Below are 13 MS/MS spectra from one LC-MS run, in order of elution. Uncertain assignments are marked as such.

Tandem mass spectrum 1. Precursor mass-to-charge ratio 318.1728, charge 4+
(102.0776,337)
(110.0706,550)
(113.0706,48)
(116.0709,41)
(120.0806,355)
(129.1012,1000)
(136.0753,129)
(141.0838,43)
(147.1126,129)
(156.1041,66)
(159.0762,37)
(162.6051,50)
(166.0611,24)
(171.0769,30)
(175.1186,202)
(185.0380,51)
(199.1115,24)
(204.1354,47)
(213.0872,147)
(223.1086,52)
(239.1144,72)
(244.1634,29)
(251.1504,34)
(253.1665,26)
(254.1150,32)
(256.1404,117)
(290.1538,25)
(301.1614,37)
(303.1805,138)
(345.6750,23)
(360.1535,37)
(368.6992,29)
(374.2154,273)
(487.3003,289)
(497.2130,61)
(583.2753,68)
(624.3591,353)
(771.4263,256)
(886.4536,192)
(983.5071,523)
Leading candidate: GTKPDFHLAQR (0.99)
Ions assigned: 175.1186 [y1], 303.1805 [y2], 374.2154 [y3], 487.3003 [y4], 624.3591 [y5], 771.4263 [y6], 886.4536 [y7], 983.5071 [y8], 159.0762 [b2], 213.0872 [int. PD], 251.1504 [int. HL], 360.1535 [int. PDF], 497.2130 [int. PDFH], 110.0706 [Imm-H], 120.0806 [Imm-F]

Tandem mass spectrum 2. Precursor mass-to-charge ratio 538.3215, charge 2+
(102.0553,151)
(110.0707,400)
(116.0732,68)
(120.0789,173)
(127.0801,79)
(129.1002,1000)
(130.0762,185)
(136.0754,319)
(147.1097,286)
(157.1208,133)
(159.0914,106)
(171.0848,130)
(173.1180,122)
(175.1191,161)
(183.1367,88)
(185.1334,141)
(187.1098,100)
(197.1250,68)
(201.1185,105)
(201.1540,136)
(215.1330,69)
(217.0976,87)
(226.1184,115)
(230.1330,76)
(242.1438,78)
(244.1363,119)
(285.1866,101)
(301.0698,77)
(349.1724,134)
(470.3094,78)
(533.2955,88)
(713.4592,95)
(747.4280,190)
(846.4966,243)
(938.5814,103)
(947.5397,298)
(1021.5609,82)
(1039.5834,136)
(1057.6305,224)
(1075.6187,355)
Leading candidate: KTVTLAISDK (0.90)
Ions assigned: 349.1724 [y3], 533.2955 [y5], 747.4280 [y7], 846.4966 [y8], 947.5397 [y9]

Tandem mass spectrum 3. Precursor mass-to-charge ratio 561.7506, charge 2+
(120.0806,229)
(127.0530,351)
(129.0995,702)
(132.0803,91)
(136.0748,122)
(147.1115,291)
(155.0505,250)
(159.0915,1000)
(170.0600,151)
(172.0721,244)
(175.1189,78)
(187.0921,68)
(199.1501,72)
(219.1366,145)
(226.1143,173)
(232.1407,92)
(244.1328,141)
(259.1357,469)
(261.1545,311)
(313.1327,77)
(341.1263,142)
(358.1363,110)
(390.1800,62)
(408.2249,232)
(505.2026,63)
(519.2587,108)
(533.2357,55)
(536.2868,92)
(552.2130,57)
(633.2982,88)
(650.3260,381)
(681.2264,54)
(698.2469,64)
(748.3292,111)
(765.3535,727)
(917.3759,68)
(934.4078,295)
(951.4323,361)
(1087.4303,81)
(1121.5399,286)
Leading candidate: GNWDNQFNK (0.99)
Ions assigned: 147.1115 [y1], 261.1545 [y2], 408.2249 [y3], 536.2868 [y4], 650.3260 [y5], 765.3535 [y6], 951.4323 [y7], 533.2357 [y8++], 172.0721 [b2], 244.1328 [y2-NH3], 519.2587 [y4-NH3], 633.2982 [y5-NH3], 748.3292 [y6-NH3], 934.4078 [y7-NH3], 341.1263 [b3-NH3], 698.2469 [b6-NH3], 358.1363 [int. DNQ], 390.1800 [int. NQF], 505.2026 [int. DNQF], 120.0806 [Imm-F], 159.0915 [Imm-W]

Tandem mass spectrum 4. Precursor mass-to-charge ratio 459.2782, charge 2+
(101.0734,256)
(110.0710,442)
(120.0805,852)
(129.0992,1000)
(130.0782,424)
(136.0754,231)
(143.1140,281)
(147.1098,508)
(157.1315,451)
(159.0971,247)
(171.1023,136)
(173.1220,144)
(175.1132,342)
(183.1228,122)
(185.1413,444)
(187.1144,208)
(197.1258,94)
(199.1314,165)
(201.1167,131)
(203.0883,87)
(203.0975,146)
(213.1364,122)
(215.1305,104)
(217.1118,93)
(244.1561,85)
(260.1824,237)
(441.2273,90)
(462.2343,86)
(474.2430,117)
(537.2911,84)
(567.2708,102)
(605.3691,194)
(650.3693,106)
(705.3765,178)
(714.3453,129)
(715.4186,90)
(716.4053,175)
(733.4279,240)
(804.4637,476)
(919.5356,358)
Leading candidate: LAQTMLLK (0.90)
Ions assigned: 605.3691 [y5], 733.4279 [y6], 804.4637 [y7], 715.4186 [y6-H2O], 716.4053 [y6-NH3], 157.1315 [a2]

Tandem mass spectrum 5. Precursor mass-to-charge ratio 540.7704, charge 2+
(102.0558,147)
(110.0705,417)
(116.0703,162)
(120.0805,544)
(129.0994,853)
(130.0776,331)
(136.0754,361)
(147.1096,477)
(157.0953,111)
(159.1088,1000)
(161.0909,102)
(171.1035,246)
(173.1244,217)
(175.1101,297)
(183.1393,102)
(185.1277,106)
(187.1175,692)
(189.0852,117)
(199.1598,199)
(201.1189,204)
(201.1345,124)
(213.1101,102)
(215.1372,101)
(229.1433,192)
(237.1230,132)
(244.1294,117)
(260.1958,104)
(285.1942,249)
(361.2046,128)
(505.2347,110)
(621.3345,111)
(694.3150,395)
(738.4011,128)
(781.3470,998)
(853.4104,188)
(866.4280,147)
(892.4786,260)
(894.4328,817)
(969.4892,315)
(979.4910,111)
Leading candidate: VSFELADGSR (0.60)
Ions assigned: 505.2347 [y5], 894.4328 [y8], 102.0558 [Imm-E], 120.0805 [Imm-F]

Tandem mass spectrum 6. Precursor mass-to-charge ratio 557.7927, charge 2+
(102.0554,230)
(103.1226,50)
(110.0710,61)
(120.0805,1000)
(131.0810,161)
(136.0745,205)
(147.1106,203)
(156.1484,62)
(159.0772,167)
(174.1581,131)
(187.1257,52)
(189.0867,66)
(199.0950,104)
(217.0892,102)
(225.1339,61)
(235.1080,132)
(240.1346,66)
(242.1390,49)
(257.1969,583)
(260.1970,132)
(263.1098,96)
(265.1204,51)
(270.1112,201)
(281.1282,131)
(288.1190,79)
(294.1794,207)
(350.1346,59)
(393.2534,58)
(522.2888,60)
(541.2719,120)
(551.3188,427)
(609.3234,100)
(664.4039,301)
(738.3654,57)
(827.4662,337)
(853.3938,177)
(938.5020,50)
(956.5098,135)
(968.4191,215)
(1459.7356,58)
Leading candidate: ASEYIGTVFK (0.99)
Ions assigned: 147.1106 [y1], 294.1794 [y2], 393.2534 [y3], 551.3188 [y5], 664.4039 [y6], 827.4662 [y7], 956.5098 [y8], 159.0772 [b2], 288.1190 [b3], 938.5020 [y8-H2O], 270.1112 [b3-H2O], 131.0810 [a2], 102.0554 [Imm-E], 120.0805 [Imm-F], 136.0745 [Imm-Y]

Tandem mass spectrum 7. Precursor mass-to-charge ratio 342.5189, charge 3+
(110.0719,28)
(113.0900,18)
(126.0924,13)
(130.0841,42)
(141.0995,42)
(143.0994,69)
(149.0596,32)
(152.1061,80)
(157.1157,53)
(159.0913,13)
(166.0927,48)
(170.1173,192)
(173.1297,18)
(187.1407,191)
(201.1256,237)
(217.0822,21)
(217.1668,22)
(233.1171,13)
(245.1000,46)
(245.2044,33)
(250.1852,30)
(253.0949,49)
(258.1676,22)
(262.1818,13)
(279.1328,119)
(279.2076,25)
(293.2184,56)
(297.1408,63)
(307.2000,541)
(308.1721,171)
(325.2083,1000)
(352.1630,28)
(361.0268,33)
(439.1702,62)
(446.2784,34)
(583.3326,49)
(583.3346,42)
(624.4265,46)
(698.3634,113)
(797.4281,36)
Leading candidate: DLVDHWIK (0.90)
Ions assigned: 446.2784 [y3], 583.3346 [y4], 698.3634 [y5], 797.4281 [y6], 130.0841 [y1-NH3], 201.1256 [a2], 110.0719 [Imm-H], 159.0913 [Imm-W]

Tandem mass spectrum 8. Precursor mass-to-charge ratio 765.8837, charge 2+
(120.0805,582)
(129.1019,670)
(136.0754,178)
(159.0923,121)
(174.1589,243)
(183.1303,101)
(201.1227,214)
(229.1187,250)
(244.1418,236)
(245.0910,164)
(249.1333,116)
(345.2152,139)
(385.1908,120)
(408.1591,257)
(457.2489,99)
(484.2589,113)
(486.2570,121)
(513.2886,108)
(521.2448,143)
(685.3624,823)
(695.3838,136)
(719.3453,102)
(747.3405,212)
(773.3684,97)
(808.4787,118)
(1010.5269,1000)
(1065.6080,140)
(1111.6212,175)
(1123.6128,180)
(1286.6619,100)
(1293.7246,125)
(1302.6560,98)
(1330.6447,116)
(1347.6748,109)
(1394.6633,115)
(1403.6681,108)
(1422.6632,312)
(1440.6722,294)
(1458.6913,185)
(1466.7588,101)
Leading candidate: M(ox)PYLPLDPQDIGR (0.90)
Ions assigned: 685.3624 [y6], 1010.5269 [y9], 1123.6128 [y10], 1286.6619 [y11], 245.0910 [b2], 408.1591 [b3], 521.2448 [b4], 136.0754 [Imm-Y]

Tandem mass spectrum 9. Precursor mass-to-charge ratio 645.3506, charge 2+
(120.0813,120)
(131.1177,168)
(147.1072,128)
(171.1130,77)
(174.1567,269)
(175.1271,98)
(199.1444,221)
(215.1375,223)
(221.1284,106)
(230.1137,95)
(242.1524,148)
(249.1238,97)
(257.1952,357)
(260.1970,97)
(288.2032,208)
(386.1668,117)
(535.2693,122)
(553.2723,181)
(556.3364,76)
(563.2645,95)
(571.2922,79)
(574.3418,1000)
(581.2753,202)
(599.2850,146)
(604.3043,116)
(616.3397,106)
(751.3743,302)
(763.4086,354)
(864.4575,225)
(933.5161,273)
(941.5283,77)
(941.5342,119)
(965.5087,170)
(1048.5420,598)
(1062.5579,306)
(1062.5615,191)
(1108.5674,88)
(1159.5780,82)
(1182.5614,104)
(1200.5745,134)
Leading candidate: LQDGIFNVDLR (0.90)
Ions assigned: 288.2032 [y2], 616.3397 [y5], 763.4086 [y6], 933.5161 [y8], 1048.5420 [y9], 242.1524 [b2], 1159.5780 [y10-NH3], 120.0813 [Imm-F]

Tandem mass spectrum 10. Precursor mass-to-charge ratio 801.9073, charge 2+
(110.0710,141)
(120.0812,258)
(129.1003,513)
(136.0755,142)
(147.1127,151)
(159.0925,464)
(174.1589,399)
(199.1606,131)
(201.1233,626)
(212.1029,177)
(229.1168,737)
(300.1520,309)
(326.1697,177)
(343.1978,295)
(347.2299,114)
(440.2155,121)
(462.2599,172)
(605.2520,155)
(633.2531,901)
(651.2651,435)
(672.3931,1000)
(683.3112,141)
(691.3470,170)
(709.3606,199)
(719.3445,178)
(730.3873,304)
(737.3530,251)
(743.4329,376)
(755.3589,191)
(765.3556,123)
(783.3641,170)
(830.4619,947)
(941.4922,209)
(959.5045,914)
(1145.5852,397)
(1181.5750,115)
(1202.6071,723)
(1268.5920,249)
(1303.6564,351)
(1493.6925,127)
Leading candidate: DLATGWESAPIDSLK (0.99)
Ions assigned: 147.1127 [y1], 347.2299 [y3], 462.2599 [y4], 672.3931 [y6], 743.4329 [y7], 830.4619 [y8], 959.5045 [y9], 1145.5852 [y10], 1202.6071 [y11], 1303.6564 [y12], 229.1168 [b2], 300.1520 [b3], 941.4922 [y9-H2O], 440.2155 [b5-H2O], 201.1233 [a2], 326.1697 [int. PID], 343.1978 [int. LATG], 159.0925 [Imm-W]

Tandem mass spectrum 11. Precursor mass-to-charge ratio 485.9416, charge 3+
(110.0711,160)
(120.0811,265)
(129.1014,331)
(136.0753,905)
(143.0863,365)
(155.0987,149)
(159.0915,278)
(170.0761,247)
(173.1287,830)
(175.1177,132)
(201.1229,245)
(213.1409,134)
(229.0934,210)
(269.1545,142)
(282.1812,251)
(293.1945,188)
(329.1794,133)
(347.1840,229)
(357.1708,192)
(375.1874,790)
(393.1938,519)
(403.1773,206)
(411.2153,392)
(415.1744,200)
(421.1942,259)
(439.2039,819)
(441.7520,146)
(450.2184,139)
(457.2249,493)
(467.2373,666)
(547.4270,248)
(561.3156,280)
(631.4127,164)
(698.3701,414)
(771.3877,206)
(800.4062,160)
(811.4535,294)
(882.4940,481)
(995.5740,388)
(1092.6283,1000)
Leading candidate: SLYPLALHWLSR (0.99)
Ions assigned: 175.1177 [y1], 561.3156 [y4], 698.3701 [y5], 811.4535 [y6], 882.4940 [y7], 441.7520 [y7++], 995.5740 [y8], 1092.6283 [y9], 201.1229 [b2], 173.1287 [a2], 282.1812 [int. PLA], 110.0711 [Imm-H], 136.0753 [Imm-Y], 159.0915 [Imm-W]

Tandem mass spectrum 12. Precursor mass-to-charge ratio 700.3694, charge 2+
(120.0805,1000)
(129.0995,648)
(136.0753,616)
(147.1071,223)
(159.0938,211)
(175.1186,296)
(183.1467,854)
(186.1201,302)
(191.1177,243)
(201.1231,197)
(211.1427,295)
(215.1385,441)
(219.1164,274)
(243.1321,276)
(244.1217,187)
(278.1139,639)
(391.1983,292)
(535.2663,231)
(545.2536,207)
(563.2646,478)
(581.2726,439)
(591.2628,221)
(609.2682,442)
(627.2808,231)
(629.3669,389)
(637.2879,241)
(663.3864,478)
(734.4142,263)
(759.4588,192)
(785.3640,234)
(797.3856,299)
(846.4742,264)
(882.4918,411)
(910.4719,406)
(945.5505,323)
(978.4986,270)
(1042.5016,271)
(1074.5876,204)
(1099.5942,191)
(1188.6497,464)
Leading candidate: YNLVLFQIDM(ox)K (0.90)
Ions assigned: 797.3856 [y6], 910.4719 [y7], 278.1139 [b2], 391.1983 [b3], 846.4742 [y7-CH4SO], 120.0805 [Imm-F], 136.0753 [Imm-Y]

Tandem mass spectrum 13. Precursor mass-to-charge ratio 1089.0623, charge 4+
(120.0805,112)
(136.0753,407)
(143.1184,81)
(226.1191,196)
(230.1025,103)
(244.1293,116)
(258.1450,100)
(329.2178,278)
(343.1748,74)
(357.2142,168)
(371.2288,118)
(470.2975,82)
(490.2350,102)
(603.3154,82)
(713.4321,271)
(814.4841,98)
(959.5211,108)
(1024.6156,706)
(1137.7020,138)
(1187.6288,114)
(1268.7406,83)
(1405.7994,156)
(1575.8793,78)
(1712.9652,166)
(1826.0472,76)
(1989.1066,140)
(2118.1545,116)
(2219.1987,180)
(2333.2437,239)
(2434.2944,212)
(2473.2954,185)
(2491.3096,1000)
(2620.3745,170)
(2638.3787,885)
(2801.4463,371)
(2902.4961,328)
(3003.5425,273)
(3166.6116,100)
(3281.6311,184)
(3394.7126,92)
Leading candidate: VSGILFDNIIDYTTYFGTNTEYIHGIHMLPLTPASGLIR (0.99)
Ions assigned: 713.4321 [y7], 814.4841 [y8], 1024.6156 [y10], 1137.7020 [y11], 1268.7406 [y12], 1405.7994 [y13], 1712.9652 [y16], 1826.0472 [y17], 1989.1066 [y18], 2118.1545 [y19], 2219.1987 [y20], 2333.2437 [y21], 2434.2944 [y22], 2491.3096 [y23], 2638.3787 [y24], 2801.4463 [y25], 2902.4961 [y26], 3003.5425 [y27], 3166.6116 [y28], 3281.6311 [y29], 3394.7126 [y30], 244.1293 [b3], 357.2142 [b4], 470.2975 [b5], 959.5211 [b9], 1187.6288 [b11], 2473.2954 [y23-H2O], 2620.3745 [y24-H2O], 226.1191 [b3-H2O], 329.2178 [a4], 258.1450 [int. SGI], 371.2288 [int. SGIL], 120.0805 [Imm-F], 136.0753 [Imm-Y]

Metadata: Enzymatic digestion was performed using trypsin.